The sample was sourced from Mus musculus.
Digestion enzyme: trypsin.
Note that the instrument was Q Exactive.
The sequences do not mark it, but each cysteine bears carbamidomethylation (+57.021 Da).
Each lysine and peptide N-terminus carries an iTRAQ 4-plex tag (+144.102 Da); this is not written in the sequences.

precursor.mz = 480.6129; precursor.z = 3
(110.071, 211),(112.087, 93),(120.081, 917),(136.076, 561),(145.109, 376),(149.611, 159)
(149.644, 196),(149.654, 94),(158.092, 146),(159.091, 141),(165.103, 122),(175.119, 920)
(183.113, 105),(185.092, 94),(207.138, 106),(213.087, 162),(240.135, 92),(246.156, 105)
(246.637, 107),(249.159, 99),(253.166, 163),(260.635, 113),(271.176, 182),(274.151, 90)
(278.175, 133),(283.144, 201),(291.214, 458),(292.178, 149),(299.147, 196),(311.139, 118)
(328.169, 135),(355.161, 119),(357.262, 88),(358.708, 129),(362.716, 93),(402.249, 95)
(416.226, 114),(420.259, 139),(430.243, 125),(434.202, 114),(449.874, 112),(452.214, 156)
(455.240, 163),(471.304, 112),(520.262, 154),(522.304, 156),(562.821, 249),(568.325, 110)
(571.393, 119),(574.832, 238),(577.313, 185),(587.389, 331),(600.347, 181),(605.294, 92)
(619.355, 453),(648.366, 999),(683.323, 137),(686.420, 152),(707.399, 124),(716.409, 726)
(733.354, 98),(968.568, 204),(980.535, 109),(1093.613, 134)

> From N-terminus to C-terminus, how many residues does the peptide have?
10 amino acid residues.

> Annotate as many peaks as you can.
y1 +R 175.119
y4 +SFL 522.304
y5 +P 619.355
y6 +P 716.409
y6^2+ 358.708
y9^2+ +YLR 574.832
b1 +F 292.178
b2 +Y 455.240
b3 +L 568.325
b4^2+ +R 362.716
y1-NH3 158.092
y2-NH3 271.176
y8-NH3 968.568
b4-NH3 707.399
immonium R-NH3 112.087
immonium F 120.081
immonium Y 136.076
whole tag 145.109

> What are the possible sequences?
FYLRPPSFLR
Posterior probability: 0.99
Runners-up: none

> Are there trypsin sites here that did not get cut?
Zero.

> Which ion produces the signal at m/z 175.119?
It is y1 at m/z 175.119: the last residue (R), charge 1+.

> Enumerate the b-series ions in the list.
b1, b2, b3 and b4.

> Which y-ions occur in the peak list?
y1, y4, y5, y6 and y9.